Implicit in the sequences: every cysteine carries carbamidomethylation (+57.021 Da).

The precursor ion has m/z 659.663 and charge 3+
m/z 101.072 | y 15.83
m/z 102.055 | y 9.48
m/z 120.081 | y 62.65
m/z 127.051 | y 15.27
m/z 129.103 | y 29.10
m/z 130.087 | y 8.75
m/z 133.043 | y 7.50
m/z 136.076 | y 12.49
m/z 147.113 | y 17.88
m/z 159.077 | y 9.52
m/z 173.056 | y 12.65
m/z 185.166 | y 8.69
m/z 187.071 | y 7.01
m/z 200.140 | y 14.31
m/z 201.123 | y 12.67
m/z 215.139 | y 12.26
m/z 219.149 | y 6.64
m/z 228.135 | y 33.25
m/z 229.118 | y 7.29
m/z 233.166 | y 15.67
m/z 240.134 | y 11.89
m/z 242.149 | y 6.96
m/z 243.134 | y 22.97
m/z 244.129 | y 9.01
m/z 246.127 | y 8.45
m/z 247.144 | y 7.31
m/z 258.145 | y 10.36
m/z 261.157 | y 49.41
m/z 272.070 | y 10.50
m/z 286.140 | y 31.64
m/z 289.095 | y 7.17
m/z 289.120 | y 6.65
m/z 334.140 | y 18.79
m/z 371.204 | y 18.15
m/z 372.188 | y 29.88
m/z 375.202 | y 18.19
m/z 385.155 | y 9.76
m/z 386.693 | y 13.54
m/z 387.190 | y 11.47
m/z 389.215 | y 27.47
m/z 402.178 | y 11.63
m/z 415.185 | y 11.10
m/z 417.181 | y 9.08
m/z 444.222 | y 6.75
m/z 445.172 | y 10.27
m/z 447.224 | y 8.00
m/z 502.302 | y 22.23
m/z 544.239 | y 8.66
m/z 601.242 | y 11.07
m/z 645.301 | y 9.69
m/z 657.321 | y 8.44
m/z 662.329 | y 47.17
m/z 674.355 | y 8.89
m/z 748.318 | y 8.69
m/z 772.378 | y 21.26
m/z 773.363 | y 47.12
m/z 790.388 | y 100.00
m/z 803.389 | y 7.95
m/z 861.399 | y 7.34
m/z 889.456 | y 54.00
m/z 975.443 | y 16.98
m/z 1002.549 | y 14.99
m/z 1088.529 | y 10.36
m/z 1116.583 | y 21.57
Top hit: GDLEN(deam)AFLNLVQCIQNK (0.99)
Modified residues: deamidation on N5 | Formula: C85H137N23O29S | Calculated monoisotopic mass: 1975.9673 Da | Cleavages seen: 14 of 16 | Protein match: Annexin A2 (ANXA2, P07355) | Residues: 250-266 | Organism: Homo sapiens | Measured neutral mass: 1975.967 Da | Stretches of unproven order: G1-D2, N5-A6
Assignments: 147.113 [y1], 261.157 [y2], 389.215 [y3], 502.302 [y4], 662.329 [y5], 790.388 [y6], 889.456 [y7], 1002.549 [y8], 1116.583 [y9], 173.056 [b2], 286.140 [b3], 415.185 [b4], 601.242 [b6], 748.318 [b7], 861.399 [b8], 975.443 [b9], 1088.529 [b10], 129.103 [y1-18], 130.087 [y1-17], 244.129 [y2-17], 371.204 [y3-18], 372.188 [y3-17], 645.301 [y5-17], 773.363 [y6-17], 387.190 [y6-17(2+)], 258.145 [a3], 159.077 [int(N(deam)A-28)], 187.071 [int(N(deam)A)], 200.140 [int(LN-28)], 201.123 [int(DL-28)], 215.139 [int(LE-28)], 228.135 [int(LN)], 229.118 [int(DL)], 242.149 [int(IQ)], 243.134 [int(LE)], 289.095 [int(QC)], 334.140 [int(N(deam)AF)], 375.202 [int(FLN)], 402.178 [int(QCI)], 447.224 [int(N(deam)AFL)], 101.072 [immonium Q], 102.055 [immonium E], 120.081 [immonium F], 133.043 [immonium C(cam)]

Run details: Source organism: Homo sapiens. HLA class I peptidomes were profiled by immunoprecipitation and LC-MS/MS across several cancer cell lines and primary fibroblasts to examine how protein abundance and turnover shape antigen presentation. Peptides from multiple allelic binding specificities were identified, and binding motifs were determined. Conditions of this sample: material: cells; extract: HLA class I bound peptides (immunoprecipitation); fraction: SCX fraction 1. Tandem mass spectra were obtained by HCD.